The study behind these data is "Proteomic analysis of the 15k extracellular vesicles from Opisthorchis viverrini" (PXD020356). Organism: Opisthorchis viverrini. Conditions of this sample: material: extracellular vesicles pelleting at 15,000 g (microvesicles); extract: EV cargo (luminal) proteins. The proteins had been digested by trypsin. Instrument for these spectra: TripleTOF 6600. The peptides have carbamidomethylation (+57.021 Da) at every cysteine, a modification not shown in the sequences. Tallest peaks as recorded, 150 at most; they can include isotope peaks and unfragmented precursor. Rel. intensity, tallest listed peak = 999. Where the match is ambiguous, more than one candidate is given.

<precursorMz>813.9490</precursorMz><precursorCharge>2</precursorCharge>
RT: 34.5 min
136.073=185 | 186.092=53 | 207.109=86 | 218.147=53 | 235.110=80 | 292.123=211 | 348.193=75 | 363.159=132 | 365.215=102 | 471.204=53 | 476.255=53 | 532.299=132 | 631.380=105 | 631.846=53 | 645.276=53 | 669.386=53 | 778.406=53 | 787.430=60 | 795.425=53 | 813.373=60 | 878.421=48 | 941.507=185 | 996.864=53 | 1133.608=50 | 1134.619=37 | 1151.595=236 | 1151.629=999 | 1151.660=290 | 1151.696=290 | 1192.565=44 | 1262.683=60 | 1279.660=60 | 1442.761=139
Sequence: IAYQPIYFVSNLAK (prob. 99%)
Mods: none | Formula: C79H119N17O20 | Error: +1.1 ppm | Intensity explained: 33% | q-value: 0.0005 | Neutral mass: 1625.883 Da | Residues whose order the peaks leave open: I1-A2, P5-I6, Y7-F8, S10-L12, A13-K14
Labelled peaks: 136.073: imm Y | 218.147: y2 | 348.193: b3 | 476.255: b4 | 532.299: y5 | 631.380: y6 | 631.846: y11-NH3++ | 941.507: y8 | 1151.660: y10 | 1262.683: y11-NH3 | 1279.660: b11-NH3 | 1442.761: y12